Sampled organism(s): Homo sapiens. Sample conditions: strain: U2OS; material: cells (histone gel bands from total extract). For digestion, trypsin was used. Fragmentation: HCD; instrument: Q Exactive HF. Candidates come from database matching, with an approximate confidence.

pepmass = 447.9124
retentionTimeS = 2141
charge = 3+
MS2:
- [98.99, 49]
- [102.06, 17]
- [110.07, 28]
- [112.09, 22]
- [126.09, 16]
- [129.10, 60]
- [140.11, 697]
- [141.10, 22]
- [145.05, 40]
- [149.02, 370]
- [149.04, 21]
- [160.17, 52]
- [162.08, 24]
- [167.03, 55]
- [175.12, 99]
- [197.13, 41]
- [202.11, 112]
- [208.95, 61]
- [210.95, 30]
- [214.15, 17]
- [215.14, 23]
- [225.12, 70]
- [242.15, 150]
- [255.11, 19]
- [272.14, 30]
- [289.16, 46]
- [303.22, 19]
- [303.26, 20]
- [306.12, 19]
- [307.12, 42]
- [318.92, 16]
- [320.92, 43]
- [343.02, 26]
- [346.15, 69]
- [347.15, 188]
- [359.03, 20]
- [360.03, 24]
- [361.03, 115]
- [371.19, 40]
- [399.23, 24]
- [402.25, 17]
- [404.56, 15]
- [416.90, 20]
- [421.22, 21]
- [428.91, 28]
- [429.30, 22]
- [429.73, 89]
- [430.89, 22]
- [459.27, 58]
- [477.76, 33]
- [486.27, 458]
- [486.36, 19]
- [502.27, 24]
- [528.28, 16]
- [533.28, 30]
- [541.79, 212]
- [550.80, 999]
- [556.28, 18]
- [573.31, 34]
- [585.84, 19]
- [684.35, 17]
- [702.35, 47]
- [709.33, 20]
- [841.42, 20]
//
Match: GK[Propionyl]ELRENGINR (prob. 0.90)
Precursor error: -0.5 ppm | Share of listed intensity explained: 50% | Bond coverage: 10 of 10 | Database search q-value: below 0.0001 | Protein match: Deoxyhypusine synthase (DHPS, P49366) | Residues: 155-165 | Order not shown by the fragments: none
Explained peaks: y9 2+ = 550.80, y8 2+ = 486.27, y9-H2O 2+ = 541.79, b2 = 242.15, y1 = 175.12, y7 2+ = 429.73, b2-NH3 = 225.12, y4 = 459.27, y6 = 702.35, y2 = 289.16, b3 = 371.19, y5 = 573.31, y8-NH3 2+ = 477.76, y2-NH3 = 272.14, y10 3+ = 428.91, int ELR = 399.23, Imm-R-NH3 = 112.09, y7-NH3 2+ = 421.22, y7-NH3 = 841.42, y5-NH3 = 556.28, y3 = 402.25, a2 = 214.15, Imm-E = 102.06, int ELRE = 528.28